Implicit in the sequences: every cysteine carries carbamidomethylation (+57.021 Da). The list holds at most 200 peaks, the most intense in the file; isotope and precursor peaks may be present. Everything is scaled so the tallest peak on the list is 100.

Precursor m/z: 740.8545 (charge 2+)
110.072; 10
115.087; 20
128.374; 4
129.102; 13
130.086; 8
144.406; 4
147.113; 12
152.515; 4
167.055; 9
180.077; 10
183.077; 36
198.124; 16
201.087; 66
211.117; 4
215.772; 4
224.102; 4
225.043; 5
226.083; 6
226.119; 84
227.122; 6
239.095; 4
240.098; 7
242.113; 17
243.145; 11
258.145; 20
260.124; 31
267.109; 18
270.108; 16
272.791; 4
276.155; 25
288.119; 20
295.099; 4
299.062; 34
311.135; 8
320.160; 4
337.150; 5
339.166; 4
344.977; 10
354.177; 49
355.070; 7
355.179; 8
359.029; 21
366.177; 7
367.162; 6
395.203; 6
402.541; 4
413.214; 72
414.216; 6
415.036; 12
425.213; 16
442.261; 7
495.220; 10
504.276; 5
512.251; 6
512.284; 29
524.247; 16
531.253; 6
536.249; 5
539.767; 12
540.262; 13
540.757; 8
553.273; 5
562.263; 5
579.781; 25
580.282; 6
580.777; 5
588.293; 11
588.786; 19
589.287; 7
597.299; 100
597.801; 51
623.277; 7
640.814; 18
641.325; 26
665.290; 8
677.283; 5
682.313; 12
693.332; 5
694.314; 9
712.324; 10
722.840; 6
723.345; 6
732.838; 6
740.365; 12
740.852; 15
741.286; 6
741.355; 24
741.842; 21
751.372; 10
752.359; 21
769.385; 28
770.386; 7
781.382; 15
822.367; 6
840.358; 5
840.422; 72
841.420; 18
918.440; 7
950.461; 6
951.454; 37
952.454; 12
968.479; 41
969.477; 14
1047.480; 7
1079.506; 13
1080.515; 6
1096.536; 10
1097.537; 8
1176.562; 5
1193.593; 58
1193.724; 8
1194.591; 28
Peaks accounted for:
imm(H)	110.072
y1-H2O	129.102
y1-NH3	130.086
y1	147.113
b2-H2O	183.077
internal-PQ-CO	198.124
b2	201.087
internal-PQ	226.119
internal-PQ 13C	227.122
y2-H2O	258.145
a3	260.124
internal-HE	267.109
b3-H2O	270.108
y2	276.155
b3	288.119
internal-PQQ	354.177
internal-PQQ 13C	355.179
internal-EVH	366.177
b4-H2O	367.162
y3-H2O	395.203
y3	413.214
y3 13C	414.216
internal-PQQA	425.213
b5-H2O	495.220
y4	512.284
y9-H2O^2+	539.767
y9-NH3^2+	540.262
internal-PQQAQ	553.273
y10-H2O^2+	588.293
y10-NH3^2+	588.786
y10-NH3^2+ 13C	589.287
y10^2+	597.299
y10^2+ 13C	597.801
b6-H2O	623.277
y11^2+	640.814
y5	641.325
internal-PQQAQE	682.313
b7-H2O	694.314
b7	712.324
p^2+	740.852
p^2+ 13C	741.355
y6-H2O	751.372
y6-NH3	752.359
y6	769.385
y6 13C	770.386
b8-H2O	822.367
y7	840.422
y7 13C	841.420
y8-H2O	950.461
y8-NH3	951.454
y8-NH3 13C	952.454
y8	968.479
y8 13C	969.477
y9-NH3	1079.506
y9-NH3 13C	1080.515
y9	1096.536
y9 13C	1097.537
y10-NH3	1176.562
y10	1193.593
y10 13C	1194.591
Top hit: (+27.99)-TASPQQAQEVHEK (prob. 90%)
Modifications: formylation on the N-terminus
Chemical formula: C61H97N19O24
Calculated mass: 1479.6954 Da
Error: -0.6 ppm
Share of listed intensity explained: 75%
Bonds covered: 11 of 12
From protein: Triosephosphate isomerase (TPI1, A0A671Y7U2)
Protein positions: 165-177

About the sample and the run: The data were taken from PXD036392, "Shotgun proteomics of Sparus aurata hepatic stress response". The analysed material came from Sparus aurata. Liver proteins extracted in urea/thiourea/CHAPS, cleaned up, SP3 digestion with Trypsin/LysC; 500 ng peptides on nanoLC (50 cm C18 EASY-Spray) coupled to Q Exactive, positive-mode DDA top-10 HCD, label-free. Cleaved with trypsin. Measurements were performed with Q Exactive as the instrument.